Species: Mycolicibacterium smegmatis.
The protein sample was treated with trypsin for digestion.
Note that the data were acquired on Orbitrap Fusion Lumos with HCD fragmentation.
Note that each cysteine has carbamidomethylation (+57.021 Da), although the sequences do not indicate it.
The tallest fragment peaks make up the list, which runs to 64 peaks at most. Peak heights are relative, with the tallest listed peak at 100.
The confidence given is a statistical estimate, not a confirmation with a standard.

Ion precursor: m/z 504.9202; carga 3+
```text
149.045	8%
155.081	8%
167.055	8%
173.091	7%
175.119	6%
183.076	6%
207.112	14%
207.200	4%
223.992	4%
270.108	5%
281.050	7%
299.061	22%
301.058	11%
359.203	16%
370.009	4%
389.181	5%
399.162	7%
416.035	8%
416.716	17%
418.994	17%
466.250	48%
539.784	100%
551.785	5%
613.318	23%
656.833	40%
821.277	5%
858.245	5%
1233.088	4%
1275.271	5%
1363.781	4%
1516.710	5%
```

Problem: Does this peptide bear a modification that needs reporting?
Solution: No, nothing to report.

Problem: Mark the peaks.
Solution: 175.12 y1 +R | 359.20 y6^2 | 416.72 y7^2 +D | 466.25 y8^2 +V | 539.78 y9^2 +F | 613.32 y10^2 +F | 656.83 y11^2 +S | 183.08 b2-H2O | 270.11 b3-H2O | 173.09 a2

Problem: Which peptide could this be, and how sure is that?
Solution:
1. EASFFVDRLSGER - 99%

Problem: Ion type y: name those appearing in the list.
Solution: y1, y6, y7, y8, y9, y10 and y11.